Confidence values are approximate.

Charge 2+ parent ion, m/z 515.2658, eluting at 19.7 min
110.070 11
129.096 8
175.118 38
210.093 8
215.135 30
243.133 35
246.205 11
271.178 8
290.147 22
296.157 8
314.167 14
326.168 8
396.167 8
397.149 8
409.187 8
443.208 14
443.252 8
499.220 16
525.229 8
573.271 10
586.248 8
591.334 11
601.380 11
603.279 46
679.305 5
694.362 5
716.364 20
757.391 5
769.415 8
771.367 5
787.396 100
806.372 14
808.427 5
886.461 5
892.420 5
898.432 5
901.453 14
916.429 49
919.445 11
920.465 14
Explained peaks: y1 +R at 175.118, y2 +D at 290.147, y5 +SPE at 603.279, y6 +L at 716.364, y7 +A at 787.396, y8 +E at 916.429, b2 +IE at 243.133, b3 +A at 314.167, y4-NH3 at 499.220, y5-NH3 at 586.248, y8-H2O at 898.432, b3-H2O at 296.157, a2 at 215.135
Putative peptide: IEALSPEDR
Match probability: 0.99
Monoisotopic mass: 1028.5138 Da
Explained intensity: 62%
Bond coverage: 6 of 8
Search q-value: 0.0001
From protein: Polypeptide N-acetylgalactosaminyltransferase (GALNT5, G1SWQ5)
Observed mass: 1028.517 Da

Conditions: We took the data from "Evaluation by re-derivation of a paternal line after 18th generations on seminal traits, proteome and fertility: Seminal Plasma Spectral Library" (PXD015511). Taxon: Oryctolagus cuniculus. Conditions of this sample: strain: paternal line R; material: seminal plasma; extract: 1D SDS-PAGE gel slices, in-gel trypsin digest. The protease used was trypsin. Analysis was carried out on TripleTOF 5600.